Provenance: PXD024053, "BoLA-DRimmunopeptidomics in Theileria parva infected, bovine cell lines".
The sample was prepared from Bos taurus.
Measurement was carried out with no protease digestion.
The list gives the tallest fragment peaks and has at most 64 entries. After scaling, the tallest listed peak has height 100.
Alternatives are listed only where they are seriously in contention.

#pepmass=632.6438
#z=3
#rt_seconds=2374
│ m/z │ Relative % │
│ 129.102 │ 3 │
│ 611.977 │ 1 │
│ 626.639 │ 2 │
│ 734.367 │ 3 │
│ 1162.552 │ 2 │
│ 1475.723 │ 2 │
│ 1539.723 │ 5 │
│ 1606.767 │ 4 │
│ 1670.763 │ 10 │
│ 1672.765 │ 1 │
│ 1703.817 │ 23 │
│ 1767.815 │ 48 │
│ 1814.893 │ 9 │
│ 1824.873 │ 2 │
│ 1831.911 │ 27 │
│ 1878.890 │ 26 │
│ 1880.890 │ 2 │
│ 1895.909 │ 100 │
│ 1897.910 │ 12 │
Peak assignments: 734.367 = y6, 1539.723 = y13, 1670.763 = y14 +M, 1767.815 = y15 +P, 1162.552 = b10, 1475.723 = y13-CH4SO, 1606.767 = y14-CH4SO, 1703.817 = y15-CH4SO, 626.639 = precursor-H2O+++, 1895.909 = precursor
Best hit: KPMSQMRMATPM[Oxidation]LMRA
How sure: low, 50%
Alternatives: KPMSQMRMATPMLM[Oxidation]RA - very low, 35%
Measured neutral mass: 1894.910 Da